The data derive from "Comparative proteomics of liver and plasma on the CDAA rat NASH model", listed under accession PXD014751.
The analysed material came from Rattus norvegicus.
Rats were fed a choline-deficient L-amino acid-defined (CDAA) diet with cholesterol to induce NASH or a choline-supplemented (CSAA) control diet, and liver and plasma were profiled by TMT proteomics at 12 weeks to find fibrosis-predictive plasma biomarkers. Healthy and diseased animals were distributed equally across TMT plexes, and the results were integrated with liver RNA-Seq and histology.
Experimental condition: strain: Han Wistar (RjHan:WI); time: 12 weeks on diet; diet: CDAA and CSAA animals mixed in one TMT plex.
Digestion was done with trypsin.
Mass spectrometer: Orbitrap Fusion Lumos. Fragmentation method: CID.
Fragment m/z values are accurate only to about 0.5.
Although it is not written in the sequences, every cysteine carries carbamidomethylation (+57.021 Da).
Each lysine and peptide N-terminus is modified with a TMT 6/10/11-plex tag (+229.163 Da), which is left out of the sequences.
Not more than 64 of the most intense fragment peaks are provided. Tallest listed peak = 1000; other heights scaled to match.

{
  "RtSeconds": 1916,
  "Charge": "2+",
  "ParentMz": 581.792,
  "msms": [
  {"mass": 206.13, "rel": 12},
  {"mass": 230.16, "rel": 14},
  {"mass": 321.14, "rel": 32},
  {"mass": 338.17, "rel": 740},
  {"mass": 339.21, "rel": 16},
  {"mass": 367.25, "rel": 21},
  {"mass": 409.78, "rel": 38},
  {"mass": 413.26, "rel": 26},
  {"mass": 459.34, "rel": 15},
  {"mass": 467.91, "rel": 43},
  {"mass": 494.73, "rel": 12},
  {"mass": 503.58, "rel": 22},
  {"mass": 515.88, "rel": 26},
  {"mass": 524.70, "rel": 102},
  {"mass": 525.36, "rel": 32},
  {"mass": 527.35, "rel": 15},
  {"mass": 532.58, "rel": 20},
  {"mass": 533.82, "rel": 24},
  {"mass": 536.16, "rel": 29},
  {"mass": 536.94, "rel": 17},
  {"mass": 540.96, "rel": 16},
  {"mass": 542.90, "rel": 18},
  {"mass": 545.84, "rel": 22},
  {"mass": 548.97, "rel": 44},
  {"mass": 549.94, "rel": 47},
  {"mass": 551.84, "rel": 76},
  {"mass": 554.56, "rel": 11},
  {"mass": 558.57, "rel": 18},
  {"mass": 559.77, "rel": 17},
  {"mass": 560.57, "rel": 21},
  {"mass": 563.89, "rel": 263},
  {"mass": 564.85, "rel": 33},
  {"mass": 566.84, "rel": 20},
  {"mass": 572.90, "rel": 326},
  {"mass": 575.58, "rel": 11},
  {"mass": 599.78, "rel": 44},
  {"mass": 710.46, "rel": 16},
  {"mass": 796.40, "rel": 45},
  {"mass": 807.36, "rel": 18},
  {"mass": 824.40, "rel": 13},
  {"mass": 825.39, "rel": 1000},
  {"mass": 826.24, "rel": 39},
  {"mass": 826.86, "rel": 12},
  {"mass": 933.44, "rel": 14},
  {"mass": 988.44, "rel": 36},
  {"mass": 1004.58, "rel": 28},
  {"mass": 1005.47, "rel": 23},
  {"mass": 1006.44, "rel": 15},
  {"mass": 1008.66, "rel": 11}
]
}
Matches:
  HSQQDYR | 75%
Identified fragments: b5 = 825.39; y2 = 338.17; prec-H2O++ = 572.90; y6 = 796.40; b5 M+1 = 826.24; b6 = 988.44; y2-NH3 = 321.14; b1 = 367.25